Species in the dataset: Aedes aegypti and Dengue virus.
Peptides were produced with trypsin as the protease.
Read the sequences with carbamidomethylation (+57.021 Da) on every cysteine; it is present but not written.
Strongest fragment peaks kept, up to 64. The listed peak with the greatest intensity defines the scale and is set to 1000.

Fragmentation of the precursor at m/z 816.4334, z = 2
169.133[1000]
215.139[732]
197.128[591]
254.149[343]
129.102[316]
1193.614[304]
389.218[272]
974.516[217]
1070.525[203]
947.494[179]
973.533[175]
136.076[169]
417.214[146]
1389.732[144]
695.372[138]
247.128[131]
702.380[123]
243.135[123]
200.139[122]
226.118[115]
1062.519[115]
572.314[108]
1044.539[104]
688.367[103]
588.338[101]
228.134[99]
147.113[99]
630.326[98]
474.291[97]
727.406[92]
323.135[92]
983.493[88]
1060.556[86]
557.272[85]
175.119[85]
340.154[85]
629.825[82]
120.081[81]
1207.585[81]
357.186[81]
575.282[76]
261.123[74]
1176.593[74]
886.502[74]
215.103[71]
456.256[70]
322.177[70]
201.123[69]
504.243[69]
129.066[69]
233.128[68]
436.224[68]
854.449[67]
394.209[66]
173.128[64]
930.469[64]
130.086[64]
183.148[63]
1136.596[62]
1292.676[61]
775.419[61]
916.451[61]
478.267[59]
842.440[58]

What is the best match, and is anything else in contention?
1. EIPVGYSALNNKVDL: 0.99

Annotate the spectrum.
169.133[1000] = ?
215.139[732] = a2
197.128[591] = ?
254.149[343] = int PVG
129.102[316] = ?
1193.614[304] = y11
389.218[272] = ?
974.516[217] = ?
1070.525[203] = ?
947.494[179] = ?
973.533[175] = y9
136.076[169] = Y immonium
417.214[146] = int PVGY
1389.732[144] = y13
695.372[138] = y13^2+
247.128[131] = y2
702.380[123] = y6
243.135[123] = b2
200.139[122] = ?
226.118[115] = ?
1062.519[115] = ?
572.314[108] = ?
1044.539[104] = b10
688.367[103] = ?
588.338[101] = y5
228.134[99] = ?
147.113[99] = ?
630.326[98] = ?
474.291[97] = y4
727.406[92] = ?
323.135[92] = ?
983.493[88] = ?
1060.556[86] = ?
557.272[85] = ?
175.119[85] = ?
340.154[85] = ?
629.825[82] = ?
120.081[81] = ?
1207.585[81] = ?
357.186[81] = int NNK
575.282[76] = int PVGYSA
261.123[74] = ?
1176.593[74] = y11-17
886.502[74] = y8
215.103[71] = ?
456.256[70] = int NNKV
322.177[70] = b3-18
201.123[69] = ?
504.243[69] = int PVGYS
129.066[69] = ?
233.128[68] = ?
436.224[68] = ?
854.449[67] = ?
394.209[66] = ?
173.128[64] = ?
930.469[64] = ?
130.086[64] = ?
183.148[63] = ?
1136.596[62] = y10
1292.676[61] = y12
775.419[61] = ?
916.451[61] = ?
478.267[59] = b5-18
842.440[58] = ?

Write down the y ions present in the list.
y2, y4, y5, y6, y8, y9, y10, y11, y12 and y13.

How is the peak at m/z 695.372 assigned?
It is y13^2+ at m/z 695.372: the last 13 residues (PVGYSALNNKVDL), charge 2+.

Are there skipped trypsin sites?
Missed after K12; count 1.

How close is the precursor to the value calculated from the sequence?
The calculated m/z equals 816.4356; accordingly, the error equals -2.7 ppm.